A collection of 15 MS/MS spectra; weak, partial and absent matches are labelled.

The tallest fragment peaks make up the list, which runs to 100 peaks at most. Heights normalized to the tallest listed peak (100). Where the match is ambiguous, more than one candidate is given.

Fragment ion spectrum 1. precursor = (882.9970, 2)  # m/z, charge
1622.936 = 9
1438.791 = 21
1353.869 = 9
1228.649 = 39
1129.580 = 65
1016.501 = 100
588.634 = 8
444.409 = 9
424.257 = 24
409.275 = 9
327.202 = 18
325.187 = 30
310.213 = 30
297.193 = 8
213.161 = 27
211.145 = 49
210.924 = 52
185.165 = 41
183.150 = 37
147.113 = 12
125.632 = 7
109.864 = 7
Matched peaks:
147.113: y1
1016.501: y9
1129.580: y10
1228.649: y11
1438.791: y13
213.161: b2
327.202: b3
424.257: b4
185.165: a2
183.150: internal PI-CO
211.145: internal PI
310.213: internal PIV
325.187: internal LNP
Best match: VLNPIVIGNENE[+14.0157]IQAK
Estimated confidence: very low, 20%
Runners-up: VLNPIVIGNE[+14.0157]NEIQAK [very low, 20%]; another sequence or form [low, 60%]
Observed mass: 1763.979 Da

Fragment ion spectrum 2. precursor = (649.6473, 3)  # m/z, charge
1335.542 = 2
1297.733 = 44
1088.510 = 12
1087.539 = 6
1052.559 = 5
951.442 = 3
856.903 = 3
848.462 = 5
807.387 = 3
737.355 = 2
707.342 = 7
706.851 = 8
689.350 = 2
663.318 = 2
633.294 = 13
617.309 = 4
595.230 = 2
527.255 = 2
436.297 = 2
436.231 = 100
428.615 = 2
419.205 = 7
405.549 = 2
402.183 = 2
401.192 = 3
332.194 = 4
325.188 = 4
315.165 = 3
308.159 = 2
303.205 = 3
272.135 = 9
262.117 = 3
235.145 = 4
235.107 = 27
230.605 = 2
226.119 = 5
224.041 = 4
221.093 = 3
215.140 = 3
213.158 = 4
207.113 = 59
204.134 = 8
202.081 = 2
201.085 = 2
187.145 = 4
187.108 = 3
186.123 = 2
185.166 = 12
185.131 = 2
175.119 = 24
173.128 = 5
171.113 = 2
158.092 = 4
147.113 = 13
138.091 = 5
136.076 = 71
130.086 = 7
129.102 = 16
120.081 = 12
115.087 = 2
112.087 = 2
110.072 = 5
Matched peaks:
147.113: y1
204.134: y2
332.194: y3
689.350: y6
951.442: y8
1088.510: y9
706.851: y12++
807.387: y14++
856.903: y15++
235.107: b2
129.102: y1-H2O
130.086: y1-NH3
186.123: y2-H2O
187.108: y2-NH3
315.165: y3-NH3
207.113: a2
202.081: internal SN
226.119: internal PQ
325.188: internal PQV
110.072: immonium H
120.081: immonium F
136.076: immonium Y
Best match: AYVSNPQVHFDLN[+0.9840]EQGK
Estimated confidence: high, 90%
Runners-up: AYVSNPQVHFDLNEQ[+0.9840]GK [very low, 5%]
Formula: C86H127N23O29; From protein: 33 kDa chaperonin (hslO, P37565); Protein positions: 87-103; Observed mass: 1945.920 Da

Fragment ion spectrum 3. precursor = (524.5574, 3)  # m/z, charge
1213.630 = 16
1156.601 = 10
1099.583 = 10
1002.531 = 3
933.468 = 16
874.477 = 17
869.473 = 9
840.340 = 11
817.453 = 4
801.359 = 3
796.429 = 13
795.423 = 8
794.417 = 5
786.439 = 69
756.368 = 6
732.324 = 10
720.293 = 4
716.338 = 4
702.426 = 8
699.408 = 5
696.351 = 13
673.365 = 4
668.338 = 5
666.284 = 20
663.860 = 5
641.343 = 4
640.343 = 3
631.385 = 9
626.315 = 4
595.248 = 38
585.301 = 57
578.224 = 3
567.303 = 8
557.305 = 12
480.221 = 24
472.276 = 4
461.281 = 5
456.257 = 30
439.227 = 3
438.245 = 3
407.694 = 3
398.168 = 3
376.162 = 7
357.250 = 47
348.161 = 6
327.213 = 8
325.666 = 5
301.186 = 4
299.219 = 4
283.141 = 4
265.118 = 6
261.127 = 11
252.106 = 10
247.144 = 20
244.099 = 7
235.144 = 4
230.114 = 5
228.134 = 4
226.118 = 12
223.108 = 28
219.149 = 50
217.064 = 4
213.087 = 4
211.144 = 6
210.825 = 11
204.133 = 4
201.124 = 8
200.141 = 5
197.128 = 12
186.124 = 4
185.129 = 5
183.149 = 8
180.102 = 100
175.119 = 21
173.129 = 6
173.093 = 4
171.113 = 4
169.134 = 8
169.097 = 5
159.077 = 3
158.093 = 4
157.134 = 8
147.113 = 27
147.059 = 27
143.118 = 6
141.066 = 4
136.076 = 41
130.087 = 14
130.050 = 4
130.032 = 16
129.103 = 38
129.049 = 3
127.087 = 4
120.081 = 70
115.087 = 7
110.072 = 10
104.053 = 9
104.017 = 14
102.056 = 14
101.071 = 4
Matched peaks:
175.119: y1
480.221: y3
595.248: y4
666.284: y5
840.340: y6
327.213: b3
456.257: b4
585.301: b5
158.093: y1-NH3
376.162: y2-NH3
578.224: y4-NH3
438.245: b4-H2O
439.227: b4-NH3
668.338: b6-CH4SO
299.219: a3
557.305: a5
102.056: immonium E
104.053: immonium M
Best match: RGLEEM[+15.9949]C[+71.0371]ADSW[+31.9898]R
Estimated confidence: low, 40%
Runners-up: another sequence or form [low, 60%]
Observed mass: 1570.650 Da

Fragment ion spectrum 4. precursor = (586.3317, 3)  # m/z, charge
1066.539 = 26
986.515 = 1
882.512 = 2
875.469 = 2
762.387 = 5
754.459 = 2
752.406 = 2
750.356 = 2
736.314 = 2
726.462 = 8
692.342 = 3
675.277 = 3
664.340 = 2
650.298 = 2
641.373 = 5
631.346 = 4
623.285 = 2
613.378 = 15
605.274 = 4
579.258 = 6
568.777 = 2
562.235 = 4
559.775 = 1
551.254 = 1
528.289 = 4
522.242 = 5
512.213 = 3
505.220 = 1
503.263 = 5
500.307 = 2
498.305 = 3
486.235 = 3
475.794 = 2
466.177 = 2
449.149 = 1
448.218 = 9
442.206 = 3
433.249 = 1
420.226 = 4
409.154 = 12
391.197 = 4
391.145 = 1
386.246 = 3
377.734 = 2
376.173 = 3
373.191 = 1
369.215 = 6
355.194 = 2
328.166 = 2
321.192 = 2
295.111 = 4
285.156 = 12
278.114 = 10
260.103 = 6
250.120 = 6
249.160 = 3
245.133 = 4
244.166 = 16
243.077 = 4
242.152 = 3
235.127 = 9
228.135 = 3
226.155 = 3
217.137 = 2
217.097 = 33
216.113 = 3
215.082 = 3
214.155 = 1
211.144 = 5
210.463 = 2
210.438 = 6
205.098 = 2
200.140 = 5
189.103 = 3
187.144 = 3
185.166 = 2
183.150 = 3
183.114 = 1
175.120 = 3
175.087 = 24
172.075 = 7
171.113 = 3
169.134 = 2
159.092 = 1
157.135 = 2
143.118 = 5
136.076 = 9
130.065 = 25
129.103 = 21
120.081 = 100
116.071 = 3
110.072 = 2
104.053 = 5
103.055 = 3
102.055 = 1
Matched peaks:
244.166: y2
500.307: y4
631.346: y5
762.387: y6
875.469: y7
528.289: b4
641.373: b5
321.192: b5++
754.459: b6
377.734: b6++
882.512: b7
498.305: b8++
129.103: y1-H2O
226.155: y2-H2O
369.215: y3-H2O
373.191: y6-NH3++
986.515: y8-NH3
433.249: b7-NH3++
613.378: a5
726.462: a6
102.055: immonium E
104.053: immonium M
Best match: KRNEILQLMMIE[+14.0157]PK
Estimated confidence: low, 40%
Runners-up: another sequence or form [low, 60%]
Observed mass: 1755.973 Da

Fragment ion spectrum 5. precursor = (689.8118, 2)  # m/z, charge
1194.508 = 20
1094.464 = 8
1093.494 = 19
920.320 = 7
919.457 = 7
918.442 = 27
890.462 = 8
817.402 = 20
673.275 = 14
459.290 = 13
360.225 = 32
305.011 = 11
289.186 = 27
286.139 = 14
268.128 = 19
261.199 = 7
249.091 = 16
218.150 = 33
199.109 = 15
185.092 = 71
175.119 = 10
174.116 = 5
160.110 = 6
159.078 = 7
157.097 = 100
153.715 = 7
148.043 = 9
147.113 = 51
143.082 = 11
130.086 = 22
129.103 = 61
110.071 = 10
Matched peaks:
147.113: y1
218.150: y2
289.186: y3
360.225: y4
459.290: y5
1093.494: y10
185.092: b2
286.139: b3
920.320: b8
129.103: y1-H2O
130.086: y1-NH3
268.128: b3-H2O
157.097: a2
143.082: internal AA
199.109: internal PT
Best match: SPTC[+71.0371]TDQ[+0.9840]DVAAAK
Estimated confidence: low, 40%
Runners-up: SPTC[+71.0371]TDQDVAAAK with an M+1 precursor [very low, 5%]; another sequence or form [low, 55%]
Observed mass: 1377.609 Da

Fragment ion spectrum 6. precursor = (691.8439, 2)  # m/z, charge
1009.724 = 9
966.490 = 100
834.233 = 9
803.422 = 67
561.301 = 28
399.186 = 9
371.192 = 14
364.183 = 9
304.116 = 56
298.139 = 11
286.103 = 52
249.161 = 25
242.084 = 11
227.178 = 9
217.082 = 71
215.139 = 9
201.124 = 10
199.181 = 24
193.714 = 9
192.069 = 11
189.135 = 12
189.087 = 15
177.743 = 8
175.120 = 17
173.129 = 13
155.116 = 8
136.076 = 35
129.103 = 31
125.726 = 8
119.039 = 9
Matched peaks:
175.120: y1
561.301: y5
803.422: y7
966.490: y8
217.082: b2
304.116: b3
286.103: b3-H2O
399.186: b4-H2O
189.087: a2
173.129: internal SL-CO
201.124: internal SL
136.076: immonium Y
Best match: TDSLYIEGVSE[+14.0157]R
Estimated confidence: moderate, 75%
Runners-up: TDSLYIEGVSER[+14.0157] [very low, 5%]; another sequence or form [very low, 20%]
From protein: DNA-directed RNA polymerase subunit epsilon (rpoY, O31718); Protein positions: 20-31; Observed mass: 1381.673 Da

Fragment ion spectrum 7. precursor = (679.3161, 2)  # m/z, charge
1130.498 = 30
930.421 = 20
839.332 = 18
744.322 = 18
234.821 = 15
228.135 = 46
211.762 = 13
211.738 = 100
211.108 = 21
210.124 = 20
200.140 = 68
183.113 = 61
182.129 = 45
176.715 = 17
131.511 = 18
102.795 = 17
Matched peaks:
744.322: y7
930.421: y9
1130.498: y11
228.135: b2
210.124: b2-H2O
211.108: b2-NH3
200.140: a2
Best match: QVEASVAN[-17.0265]NEADK
Estimated confidence: very low, 20%
Runners-up: QVEASVANN[-17.0265]EADK [very low, 20%]; another sequence or form [low, 60%]
Observed mass: 1356.618 Da

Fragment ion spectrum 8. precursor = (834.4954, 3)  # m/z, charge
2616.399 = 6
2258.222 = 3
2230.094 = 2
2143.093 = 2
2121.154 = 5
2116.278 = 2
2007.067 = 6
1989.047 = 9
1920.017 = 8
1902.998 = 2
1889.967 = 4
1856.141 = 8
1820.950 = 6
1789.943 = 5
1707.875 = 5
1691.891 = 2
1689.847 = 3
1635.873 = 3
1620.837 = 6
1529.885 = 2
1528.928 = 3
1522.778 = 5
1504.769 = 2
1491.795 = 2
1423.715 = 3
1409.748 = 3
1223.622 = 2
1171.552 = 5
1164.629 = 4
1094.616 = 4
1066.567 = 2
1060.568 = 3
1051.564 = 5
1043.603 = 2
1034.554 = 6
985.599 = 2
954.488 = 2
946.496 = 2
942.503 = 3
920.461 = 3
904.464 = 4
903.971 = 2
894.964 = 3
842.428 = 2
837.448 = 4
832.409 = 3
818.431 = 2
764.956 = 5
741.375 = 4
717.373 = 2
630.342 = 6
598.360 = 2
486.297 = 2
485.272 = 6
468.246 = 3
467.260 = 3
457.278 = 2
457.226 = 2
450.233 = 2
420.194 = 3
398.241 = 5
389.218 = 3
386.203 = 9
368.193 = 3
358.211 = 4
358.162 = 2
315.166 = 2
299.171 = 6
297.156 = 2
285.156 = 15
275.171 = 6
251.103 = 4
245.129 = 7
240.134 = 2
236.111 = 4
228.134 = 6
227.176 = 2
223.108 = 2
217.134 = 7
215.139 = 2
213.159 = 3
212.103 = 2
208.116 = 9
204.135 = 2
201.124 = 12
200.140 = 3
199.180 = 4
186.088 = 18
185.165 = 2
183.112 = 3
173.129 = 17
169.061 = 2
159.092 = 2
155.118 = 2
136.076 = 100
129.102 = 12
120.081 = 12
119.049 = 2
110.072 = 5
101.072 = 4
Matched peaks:
1043.603: y10
1528.928: y14
764.956: y14++
1856.141: y17
2116.278: y19
228.134: b2
315.166: b3
386.203: b4
129.102: y1-H2O
215.139: y4-NH3++
297.156: b3-H2O
368.193: b4-H2O
200.140: a2
358.211: a4
101.072: immonium Q
120.081: immonium F
Best match: INSAFIITIPIFKN[+0.9840]GIIQAVTVK
Estimated confidence: low, 60%
Runners-up: INSAFIITIPIFKNGIIQ[+0.9840]AVTVK [very low, 5%]; another sequence or form [very low, 35%]
Observed mass: 2500.464 Da

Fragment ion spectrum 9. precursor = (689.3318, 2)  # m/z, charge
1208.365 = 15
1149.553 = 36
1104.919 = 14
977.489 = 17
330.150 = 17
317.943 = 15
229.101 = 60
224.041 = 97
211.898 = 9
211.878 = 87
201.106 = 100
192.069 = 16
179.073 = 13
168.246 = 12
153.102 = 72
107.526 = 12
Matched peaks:
977.489: y9
1149.553: y11
229.101: b2
330.150: b3
201.106: a2
Best match: PMTATAEEGETLK
Estimated confidence: moderate, 80%
Runners-up: another sequence or form [very low, 20%]
Observed mass: 1376.649 Da

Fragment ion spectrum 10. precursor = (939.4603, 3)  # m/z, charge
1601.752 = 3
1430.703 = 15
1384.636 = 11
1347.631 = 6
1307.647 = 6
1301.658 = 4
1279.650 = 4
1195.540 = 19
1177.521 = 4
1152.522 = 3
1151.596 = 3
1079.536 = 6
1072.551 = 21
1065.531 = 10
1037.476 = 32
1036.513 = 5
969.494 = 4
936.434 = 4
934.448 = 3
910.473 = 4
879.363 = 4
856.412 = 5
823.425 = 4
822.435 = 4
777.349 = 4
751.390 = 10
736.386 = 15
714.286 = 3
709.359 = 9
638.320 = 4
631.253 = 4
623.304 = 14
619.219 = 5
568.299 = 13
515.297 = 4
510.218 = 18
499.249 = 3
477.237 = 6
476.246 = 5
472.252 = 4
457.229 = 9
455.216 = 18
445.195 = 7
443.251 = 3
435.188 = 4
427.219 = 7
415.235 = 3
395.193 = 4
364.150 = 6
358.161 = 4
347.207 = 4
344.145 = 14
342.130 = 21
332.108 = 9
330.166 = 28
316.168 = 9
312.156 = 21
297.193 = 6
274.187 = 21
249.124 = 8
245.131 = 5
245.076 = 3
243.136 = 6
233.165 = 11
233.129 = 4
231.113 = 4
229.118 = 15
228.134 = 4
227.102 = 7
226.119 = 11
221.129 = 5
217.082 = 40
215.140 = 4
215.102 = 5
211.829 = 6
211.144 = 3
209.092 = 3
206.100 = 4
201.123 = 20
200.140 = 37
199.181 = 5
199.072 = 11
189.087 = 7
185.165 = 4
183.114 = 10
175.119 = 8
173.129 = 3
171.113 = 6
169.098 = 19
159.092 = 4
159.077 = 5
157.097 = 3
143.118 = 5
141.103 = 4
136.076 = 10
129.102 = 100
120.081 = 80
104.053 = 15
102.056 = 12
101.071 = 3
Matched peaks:
175.119: y1
274.187: y2
476.246: y4
777.349: y6
1037.476: y8
1195.540: y10
215.102: b2
936.434: b9
1177.521: y10-H2O
1347.631: y12-H2O
120.081: immonium F
136.076: immonium Y
159.092: immonium W
Best match: VDSTDGVYVVPAFVGLGTPYWDSDVR with an M+2 precursor
Estimated confidence: moderate, 75%
Runners-up: another sequence or form [very low, 25%]
Observed mass: 2815.359 Da (M+2 peak)

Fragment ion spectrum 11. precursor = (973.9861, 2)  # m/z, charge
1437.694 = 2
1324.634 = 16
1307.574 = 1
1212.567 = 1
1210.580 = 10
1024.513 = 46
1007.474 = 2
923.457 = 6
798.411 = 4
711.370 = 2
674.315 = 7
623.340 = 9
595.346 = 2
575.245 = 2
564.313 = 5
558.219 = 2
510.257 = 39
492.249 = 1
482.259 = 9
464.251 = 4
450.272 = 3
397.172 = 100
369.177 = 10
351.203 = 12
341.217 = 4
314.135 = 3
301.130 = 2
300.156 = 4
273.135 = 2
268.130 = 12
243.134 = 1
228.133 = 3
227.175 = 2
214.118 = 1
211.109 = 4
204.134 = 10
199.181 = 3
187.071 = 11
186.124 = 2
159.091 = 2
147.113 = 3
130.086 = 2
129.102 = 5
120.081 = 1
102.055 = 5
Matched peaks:
147.113: y1
204.134: y2
351.203: y3
450.272: y4
564.313: y5
798.411: y7
1024.513: y9
1210.580: y10
1324.634: y11
211.109: b2
268.130: b3
397.172: b4
510.257: b5
623.340: b6
923.457: b8
129.102: y1-H2O
130.086: y1-NH3
186.124: y2-H2O
1007.474: y9-NH3
492.249: b5-H2O
369.177: a4
482.259: a5
595.346: a6
187.071: internal GE
199.181: internal LI-CO
214.118: internal NV
227.175: internal LI
228.133: internal IN
243.134: internal EL
273.135: internal NW-CO
300.156: internal GEL
301.130: internal NW
314.135: internal PES
341.217: internal LIN
575.245: internal PESFN
674.315: internal PESFNV
102.055: immonium E
120.081: immonium F
159.091: immonium W
Best match: LN[-17.0265]GELINWPESFNVFGK
Estimated confidence: moderate, 70%
Runners-up: another sequence or form [very low, 30%]
Observed mass: 1945.958 Da

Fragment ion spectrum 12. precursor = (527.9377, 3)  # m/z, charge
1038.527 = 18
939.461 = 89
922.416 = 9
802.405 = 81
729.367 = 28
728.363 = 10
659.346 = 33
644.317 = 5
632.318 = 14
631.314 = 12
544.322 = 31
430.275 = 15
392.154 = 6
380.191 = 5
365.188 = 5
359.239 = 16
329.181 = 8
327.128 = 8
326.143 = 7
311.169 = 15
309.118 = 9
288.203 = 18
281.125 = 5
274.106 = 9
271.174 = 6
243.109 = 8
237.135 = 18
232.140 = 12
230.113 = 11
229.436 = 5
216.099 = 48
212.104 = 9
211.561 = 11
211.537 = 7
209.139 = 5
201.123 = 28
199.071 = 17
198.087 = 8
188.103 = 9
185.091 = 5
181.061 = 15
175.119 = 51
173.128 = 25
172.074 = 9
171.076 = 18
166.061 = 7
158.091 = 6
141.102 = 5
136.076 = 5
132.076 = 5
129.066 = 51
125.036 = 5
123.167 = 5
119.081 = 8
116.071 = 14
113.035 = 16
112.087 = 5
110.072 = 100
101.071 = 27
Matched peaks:
175.119: y1
288.203: y2
359.239: y3
430.275: y4
544.322: y5
659.346: y6
802.405: y7
939.461: y8
1038.527: y9
216.099: b2
158.091: y1-NH3
271.174: y2-NH3
198.087: b2-H2O
199.071: b2-NH3
326.143: b3-H2O
327.128: b3-NH3
188.103: a2
173.128: internal TV-CO
201.123: internal TV
209.139: internal VH-CO
212.104: internal QT-H2O
230.113: internal QT
237.135: internal VH
243.109: internal NQ
281.125: internal HE[+14.0157]
311.169: internal QTV-H2O
329.181: internal QTV
380.191: internal VHE[+14.0157]
101.071: immonium Q
110.072: immonium H
112.087: immonium R-NH3
Best match: TNQTVVHE[+14.0157]DNAAIR
Estimated confidence: high, 90%
Formula: C65H108N22O24; From protein: Large ribosomal subunit protein uL30 (rpmD, P19947); Protein positions: 31-44; Observed mass: 1580.791 Da

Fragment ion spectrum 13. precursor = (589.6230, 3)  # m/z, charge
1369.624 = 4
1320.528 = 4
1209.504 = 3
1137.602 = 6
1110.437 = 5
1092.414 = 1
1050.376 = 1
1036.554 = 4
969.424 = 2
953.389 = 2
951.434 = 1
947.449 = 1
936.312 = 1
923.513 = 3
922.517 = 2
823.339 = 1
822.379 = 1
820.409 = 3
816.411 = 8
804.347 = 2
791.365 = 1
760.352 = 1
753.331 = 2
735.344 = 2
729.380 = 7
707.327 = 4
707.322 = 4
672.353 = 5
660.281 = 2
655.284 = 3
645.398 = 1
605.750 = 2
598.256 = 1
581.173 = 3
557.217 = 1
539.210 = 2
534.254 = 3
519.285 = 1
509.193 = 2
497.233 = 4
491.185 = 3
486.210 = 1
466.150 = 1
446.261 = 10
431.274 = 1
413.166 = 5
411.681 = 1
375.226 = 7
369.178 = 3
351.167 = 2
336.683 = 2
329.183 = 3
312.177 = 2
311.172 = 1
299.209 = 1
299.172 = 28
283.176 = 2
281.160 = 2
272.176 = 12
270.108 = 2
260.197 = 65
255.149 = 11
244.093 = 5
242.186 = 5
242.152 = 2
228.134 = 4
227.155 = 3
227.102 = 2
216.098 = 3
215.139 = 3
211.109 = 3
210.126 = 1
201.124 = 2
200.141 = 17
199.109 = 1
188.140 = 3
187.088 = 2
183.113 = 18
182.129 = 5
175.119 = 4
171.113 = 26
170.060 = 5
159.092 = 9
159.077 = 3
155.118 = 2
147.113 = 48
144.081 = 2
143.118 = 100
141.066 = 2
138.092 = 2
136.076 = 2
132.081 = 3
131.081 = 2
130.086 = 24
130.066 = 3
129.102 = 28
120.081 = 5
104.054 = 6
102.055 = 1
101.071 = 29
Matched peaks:
147.113: y1
260.197: y2
375.226: y3
446.261: y4
672.353: y6
336.683: y6++
729.380: y7
816.411: y8
947.449: y9
1369.624: y13
171.113: b2
299.172: b3
707.327: b7
820.409: b8
129.102: y1-H2O
130.086: y1-NH3
242.186: y2-H2O
281.160: b3-H2O
143.118: a2
131.081: internal GT-CO
141.066: internal GT-H2O
159.077: internal GT
199.109: internal PE-CO
200.141: internal QV-CO
227.102: internal PE
228.134: internal QV
242.152: internal IQ
413.166: internal PEAD
101.071: immonium Q
102.055: immonium E
104.054: immonium M
Best match: GIQVGTEIMSGPEADIK and a sodium ion in place of a proton (+21.982 Da), position not fixed by the fragments
Estimated confidence: high, 90%
From protein: Large ribosomal subunit protein uL2 (rplB, P42919); Protein positions: 109-125; Observed mass: 1765.847 Da

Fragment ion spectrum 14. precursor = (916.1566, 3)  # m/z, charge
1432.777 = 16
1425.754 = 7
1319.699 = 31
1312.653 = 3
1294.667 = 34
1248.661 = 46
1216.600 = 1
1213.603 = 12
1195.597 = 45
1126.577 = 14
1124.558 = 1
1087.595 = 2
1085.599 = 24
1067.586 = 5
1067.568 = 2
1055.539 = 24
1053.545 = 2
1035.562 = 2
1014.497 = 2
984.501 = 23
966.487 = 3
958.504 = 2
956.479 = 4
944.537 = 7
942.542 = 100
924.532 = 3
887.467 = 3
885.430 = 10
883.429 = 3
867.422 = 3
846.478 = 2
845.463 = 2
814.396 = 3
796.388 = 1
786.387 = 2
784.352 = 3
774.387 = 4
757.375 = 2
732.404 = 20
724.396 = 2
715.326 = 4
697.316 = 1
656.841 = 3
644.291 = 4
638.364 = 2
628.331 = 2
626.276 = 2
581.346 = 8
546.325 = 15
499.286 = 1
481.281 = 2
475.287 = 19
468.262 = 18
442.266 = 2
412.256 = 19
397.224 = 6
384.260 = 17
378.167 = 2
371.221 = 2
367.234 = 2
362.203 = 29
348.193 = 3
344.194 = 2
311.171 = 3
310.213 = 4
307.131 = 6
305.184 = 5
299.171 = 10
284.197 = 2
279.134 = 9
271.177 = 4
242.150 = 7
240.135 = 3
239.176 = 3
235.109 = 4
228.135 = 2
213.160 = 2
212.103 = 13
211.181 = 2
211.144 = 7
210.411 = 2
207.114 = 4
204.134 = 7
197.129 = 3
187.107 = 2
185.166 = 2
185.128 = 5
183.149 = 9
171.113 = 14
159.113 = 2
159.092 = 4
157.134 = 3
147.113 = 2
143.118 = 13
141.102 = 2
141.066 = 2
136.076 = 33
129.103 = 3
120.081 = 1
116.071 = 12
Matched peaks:
147.113: y1
204.134: y2
305.184: y3
362.203: y4
475.287: y5
546.325: y6
732.404: y7
942.542: y9
185.128: b2
129.103: y1-H2O
187.107: y2-NH3
344.194: y4-H2O
924.532: y9-H2O
157.134: a2
242.150: internal LAG
284.197: internal VIA
299.171: internal QVA
348.193: internal IAY
397.224: internal PIW
468.262: internal PIWA
581.346: internal PIWAI
638.364: internal PIWAIG
136.076: immonium Y
159.092: immonium W
Best match: ALAGLSEEQVAASVIAYEPIWAIGTGK with an M+2 precursor
Estimated confidence: high, 85%
Runners-up: another sequence or form [very low, 15%]
Formula: C125H198N30O39; From protein: Triose-phosphate isomerase (tpiA, A0AC61YYX9); Protein positions: 150-176; Observed mass: 2745.448 Da (M+2 peak)

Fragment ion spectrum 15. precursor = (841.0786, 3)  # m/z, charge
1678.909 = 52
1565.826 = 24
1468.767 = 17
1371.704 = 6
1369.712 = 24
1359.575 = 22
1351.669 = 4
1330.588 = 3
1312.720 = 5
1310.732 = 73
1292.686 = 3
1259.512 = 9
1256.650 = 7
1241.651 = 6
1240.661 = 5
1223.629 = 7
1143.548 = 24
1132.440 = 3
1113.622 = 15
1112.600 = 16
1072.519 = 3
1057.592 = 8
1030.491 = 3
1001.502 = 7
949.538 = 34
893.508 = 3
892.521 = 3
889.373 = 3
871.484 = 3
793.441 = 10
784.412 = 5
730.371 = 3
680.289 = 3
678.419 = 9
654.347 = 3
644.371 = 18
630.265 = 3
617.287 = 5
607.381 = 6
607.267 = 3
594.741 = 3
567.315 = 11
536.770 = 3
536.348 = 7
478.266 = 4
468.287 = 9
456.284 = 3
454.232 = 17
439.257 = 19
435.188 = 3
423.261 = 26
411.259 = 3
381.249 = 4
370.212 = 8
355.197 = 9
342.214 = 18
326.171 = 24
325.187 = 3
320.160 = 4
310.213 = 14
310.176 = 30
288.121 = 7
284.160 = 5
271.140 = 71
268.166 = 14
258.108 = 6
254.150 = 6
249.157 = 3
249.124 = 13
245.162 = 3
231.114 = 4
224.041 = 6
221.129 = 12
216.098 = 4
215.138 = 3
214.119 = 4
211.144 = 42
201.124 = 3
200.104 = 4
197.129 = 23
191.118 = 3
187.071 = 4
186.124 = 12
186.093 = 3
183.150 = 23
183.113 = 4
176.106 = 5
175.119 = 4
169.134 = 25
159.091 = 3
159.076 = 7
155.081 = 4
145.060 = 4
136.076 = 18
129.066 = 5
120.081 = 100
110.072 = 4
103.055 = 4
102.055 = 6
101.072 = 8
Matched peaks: nothing assigned
Best match: none found
Observed mass: 2520.214 Da

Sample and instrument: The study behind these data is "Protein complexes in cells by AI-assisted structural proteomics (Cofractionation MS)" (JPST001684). The sample analysed here came from Bacillus subtilis subsp. subtilis str. 168. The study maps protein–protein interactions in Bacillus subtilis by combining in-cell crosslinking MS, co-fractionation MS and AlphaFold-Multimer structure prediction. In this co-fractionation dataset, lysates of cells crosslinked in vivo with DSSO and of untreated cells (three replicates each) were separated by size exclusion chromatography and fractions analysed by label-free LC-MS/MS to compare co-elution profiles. The proteins were cleaved with trypsin. Acquisition was done on Q Exactive.